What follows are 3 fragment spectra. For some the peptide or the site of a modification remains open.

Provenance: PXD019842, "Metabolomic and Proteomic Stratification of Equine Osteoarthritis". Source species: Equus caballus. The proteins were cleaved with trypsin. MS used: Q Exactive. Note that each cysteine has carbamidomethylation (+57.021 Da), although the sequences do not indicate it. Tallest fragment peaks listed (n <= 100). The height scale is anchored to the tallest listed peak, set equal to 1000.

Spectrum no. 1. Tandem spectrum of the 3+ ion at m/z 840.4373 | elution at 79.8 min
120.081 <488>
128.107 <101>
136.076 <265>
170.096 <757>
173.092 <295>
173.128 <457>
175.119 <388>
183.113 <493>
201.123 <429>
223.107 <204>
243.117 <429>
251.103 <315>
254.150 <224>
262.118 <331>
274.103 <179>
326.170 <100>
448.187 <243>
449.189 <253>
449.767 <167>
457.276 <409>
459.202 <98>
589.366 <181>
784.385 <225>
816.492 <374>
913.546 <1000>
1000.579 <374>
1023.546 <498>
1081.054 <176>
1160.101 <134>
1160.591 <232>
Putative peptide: VTASDPLDALGSEGALSPGGLTSLLR + a sodium ion in place of a proton (+21.982 Da) (site open) [40%]
Fragment assignments: 173.09 internal TA, 173.13 a2, 175.12 y1, 183.11 b2-H2O, 201.12 b2, 223.11 internal LD[+21.9819]-CO, 251.10 internal LD[+21.9819], 254.15 b3-H2O, 274.10 internal ASD, 326.17 internal DPL, 457.28 y9 2+, 589.37 y5, 816.49 y8, 913.55 y9, 1000.58 y10, 1023.55 y21 2+, 1081.05 y22 2+, 1160.10 y24 2+

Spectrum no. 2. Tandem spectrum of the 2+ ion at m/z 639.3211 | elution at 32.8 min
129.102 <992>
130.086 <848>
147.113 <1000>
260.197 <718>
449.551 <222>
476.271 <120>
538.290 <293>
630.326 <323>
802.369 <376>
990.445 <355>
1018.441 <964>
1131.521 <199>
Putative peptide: SDQSRLDSELK [90%]
PTMs: none
Precursor error: +1.4 ppm
Explained intensity: 92%
Stretches of unproven order: S1-D2, Q3-D7, S8-E9
Fragment assignments: 129.10 y1-H2O, 130.09 y1-NH3, 147.11 y1, 260.20 y2, 476.27 y4, 538.29 y9 2+, 802.37 b7, 990.45 a9, 1018.44 b9, 1131.52 b10

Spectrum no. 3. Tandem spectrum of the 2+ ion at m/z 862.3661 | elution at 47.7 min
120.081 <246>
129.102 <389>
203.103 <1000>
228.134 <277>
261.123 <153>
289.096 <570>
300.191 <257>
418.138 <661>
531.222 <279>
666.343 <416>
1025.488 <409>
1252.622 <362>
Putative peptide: CQEILSVDCSTNNPS [90%]
PTMs: only the fixed ones
Precursor error: -0.7 ppm
Explained intensity: 55%
Protein match: Clusterin (CLU, Q29482)
Stretches of unproven order: C1-Q2, L5-N13, P14-S15
Fragment assignments: 203.10 y2, 289.10 b2, 300.19 internal LSV, 418.14 b3, 531.22 b4